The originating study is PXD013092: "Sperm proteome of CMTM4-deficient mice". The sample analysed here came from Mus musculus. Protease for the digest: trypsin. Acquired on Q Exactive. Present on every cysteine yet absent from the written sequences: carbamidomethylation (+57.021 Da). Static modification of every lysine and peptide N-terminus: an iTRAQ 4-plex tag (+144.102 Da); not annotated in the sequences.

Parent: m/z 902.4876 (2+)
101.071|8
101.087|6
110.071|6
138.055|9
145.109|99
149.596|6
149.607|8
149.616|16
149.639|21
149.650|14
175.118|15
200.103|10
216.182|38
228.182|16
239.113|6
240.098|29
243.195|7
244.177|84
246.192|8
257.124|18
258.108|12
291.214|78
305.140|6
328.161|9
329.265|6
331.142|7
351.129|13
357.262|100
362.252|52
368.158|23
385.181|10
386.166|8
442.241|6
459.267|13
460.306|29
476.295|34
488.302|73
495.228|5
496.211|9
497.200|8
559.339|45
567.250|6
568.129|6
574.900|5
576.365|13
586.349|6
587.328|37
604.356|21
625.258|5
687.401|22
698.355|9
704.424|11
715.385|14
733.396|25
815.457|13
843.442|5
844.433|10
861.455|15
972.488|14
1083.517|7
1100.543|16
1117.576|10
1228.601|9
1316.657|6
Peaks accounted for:
357.26: b2
145.11: whole tag
244.18: b1
291.21: y1
488.30: b3
362.25: y2
559.34: b4
216.18: a1
587.33: y4-17
476.30: y3
460.31: a3
240.10: QE-18 internal
733.40: y5
368.16: QQE-18 internal
687.40: b5
604.36: y4
257.12: QQ internal
1100.54: y8-17
861.46: y6
972.49: y7-17
715.39: y5-18
815.46: b6
459.27: y3-17
258.11: QE internal
1117.58: y8
385.18: QQQ internal
200.10: AQ internal
844.43: y6-17
1228.60: y9-17
328.16: AQQ internal
386.17: QQE internal
101.07: imm. Q
331.14: MAQ internal
1316.66: y10
329.27: a2
843.44: y6-18
Hits:
- VLMAQQQQEQNAK (confidence 0.99)
Modifications: only the fixed ones | Formula: C70[13C]6H130N22[15N]2O24S | Monoisotopic mass: 1802.9553 Da | Mass error: +3.0 ppm | Intensity explained: 80% | Cleavages seen: 12 of 12 | From protein: Coiled coil domain containing 200 (Ccdc200, A0A1B0GSX1) | Protein positions: 21-33 | Observed mass: 1802.961 Da